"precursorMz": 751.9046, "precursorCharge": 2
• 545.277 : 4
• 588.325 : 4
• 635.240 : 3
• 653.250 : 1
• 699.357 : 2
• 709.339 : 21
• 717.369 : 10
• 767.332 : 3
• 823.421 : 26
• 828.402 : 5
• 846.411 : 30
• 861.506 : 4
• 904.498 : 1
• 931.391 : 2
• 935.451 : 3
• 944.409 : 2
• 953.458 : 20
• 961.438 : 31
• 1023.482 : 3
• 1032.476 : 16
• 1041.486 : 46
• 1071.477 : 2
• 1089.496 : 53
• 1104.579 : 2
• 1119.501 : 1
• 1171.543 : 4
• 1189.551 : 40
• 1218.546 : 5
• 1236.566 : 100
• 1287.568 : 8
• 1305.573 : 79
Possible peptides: {"LADVAELDTLLSDK": "60%", "something else": "40%"}
Observed mass: 1501.795 Da
Explained peaks:
y8+ 904.498
y10+ 1104.579

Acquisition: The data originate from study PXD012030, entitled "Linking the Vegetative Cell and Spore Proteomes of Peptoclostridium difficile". The sample analysed here came from Clostridioides difficile 630. Sample conditions: strain: 630; method: 15N metabolic labelling; ZIC-HILIC fractionation; nanoLC FT-ICR MS/MS. Protease for the digest: trypsin.